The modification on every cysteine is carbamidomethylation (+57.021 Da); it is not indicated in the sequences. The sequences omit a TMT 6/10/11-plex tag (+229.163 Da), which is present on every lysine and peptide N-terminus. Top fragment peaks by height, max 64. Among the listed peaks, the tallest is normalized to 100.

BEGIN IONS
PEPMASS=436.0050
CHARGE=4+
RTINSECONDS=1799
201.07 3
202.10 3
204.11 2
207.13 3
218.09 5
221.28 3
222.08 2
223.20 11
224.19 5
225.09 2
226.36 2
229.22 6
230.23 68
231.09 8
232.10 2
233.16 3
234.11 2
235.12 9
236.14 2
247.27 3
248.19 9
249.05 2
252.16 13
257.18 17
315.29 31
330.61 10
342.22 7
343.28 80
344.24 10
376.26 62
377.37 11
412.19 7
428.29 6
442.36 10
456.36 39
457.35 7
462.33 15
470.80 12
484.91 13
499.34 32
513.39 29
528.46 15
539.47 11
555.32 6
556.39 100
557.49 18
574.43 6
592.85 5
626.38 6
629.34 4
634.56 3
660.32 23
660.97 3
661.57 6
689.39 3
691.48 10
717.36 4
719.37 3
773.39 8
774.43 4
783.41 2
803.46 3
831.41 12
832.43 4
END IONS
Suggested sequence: ILTCNHIFHK
Confidence: 0.99
Chemical formula: C74[13C]8H131N19[15N]2O18S
Explained intensity: 43%
Bond coverage: 9 of 9
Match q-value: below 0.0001
Source protein: E3 ubiquitin-protein ligase RNF128 (Rnf128, Q9D304)
Residues: 292-301
Neutral mass: 1739.991 Da
Order not fixed by the main ion series: none
Interpreted peaks: {"b1": 343.28, "y1": 376.26, "b2": 456.36, "a1": 315.29, "y2": 513.39, "y3": 660.32, "y2 2+": 257.18, "b6 2+": 484.91, "b5": 831.41, "y1 isotope": 377.37, "b3-H2O": 539.47, "b2 isotope": 457.35, "a2": 428.29, "y7 2+": 592.85, "b4": 717.36, "b5 isotope": 832.43}

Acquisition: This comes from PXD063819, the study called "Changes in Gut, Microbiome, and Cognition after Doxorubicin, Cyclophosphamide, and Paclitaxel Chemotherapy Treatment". Organism: Mus musculus. Proteins were digested with trypsin. Spectra from Orbitrap Eclipse. Expect fragment mass errors of up to 0.5 m/z.